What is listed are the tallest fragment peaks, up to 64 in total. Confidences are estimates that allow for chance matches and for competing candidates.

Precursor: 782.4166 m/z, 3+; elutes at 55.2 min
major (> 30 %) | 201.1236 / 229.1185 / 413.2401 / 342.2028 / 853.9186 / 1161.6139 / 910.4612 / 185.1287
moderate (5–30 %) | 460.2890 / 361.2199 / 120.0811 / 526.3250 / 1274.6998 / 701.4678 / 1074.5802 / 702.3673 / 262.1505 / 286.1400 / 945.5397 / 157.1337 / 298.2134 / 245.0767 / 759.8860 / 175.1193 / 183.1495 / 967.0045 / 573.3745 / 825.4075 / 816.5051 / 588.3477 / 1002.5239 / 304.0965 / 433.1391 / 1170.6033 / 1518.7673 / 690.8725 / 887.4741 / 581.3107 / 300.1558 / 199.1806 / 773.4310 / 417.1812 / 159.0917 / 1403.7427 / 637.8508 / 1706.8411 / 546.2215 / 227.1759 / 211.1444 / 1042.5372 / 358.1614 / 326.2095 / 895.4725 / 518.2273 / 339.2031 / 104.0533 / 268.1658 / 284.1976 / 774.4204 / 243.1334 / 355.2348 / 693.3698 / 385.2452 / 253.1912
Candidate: DIIAILGMDELSEEDKLVVSR
How sure: confident
Chemical formula: C101H173N25O36S
Precursor mass error: +3.6 ppm
Share of listed intensity explained: 83%
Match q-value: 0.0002
Precursor neutral mass: 2344.228 Da
Order not fixed by the main ion series: D1-I2, E14-D15
Marked peaks:
- y1 +R, 175.1193
- y2 +S, 262.1505
- y3 +V, 361.2199
- y4 +V, 460.2890
- y5 +L, 573.3745
- y6 +K, 701.4678
- y8 +ED, 945.5397
- y9 +E, 1074.5802
- y10 +S, 1161.6139
- y10^2, 581.3107
- y11 +L, 1274.6998
- y11^2, 637.8508
- y12 +E, 1403.7427
- y12^2, 702.3673
- y13 +D, 1518.7673
- y13^2, 759.8860
- y14^2 +M, 825.4075
- y15 +G, 1706.8411
- y15^2, 853.9186
- y16^2 +L, 910.4612
- y17^2 +I, 967.0045
- y18^2 +A, 1002.5239
- b2 +DI, 229.1185
- b3 +I, 342.2028
- b4 +A, 413.2401
- b5 +I, 526.3250
- y12-H2O^2, 693.3698
- a2, 201.1236
- a4, 385.2452
- int(IA-CO), 157.1337
- int(IA), 185.1287
- int(II-CO), 199.1806
- int(II), 227.1759
- int(EL), 243.1334
- int(DE), 245.0767
- int(ILG), 284.1976
- int(IIA), 298.2134
- int(GMD), 304.0965
- int(AILG), 355.2348
- int(DEL), 358.1614
- int(LGMD), 417.1812
- int(GMDE), 433.1391
- imm(M), 104.0533

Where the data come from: Protease for the digest: trypsin. What were the spectra measured on? Q Exactive.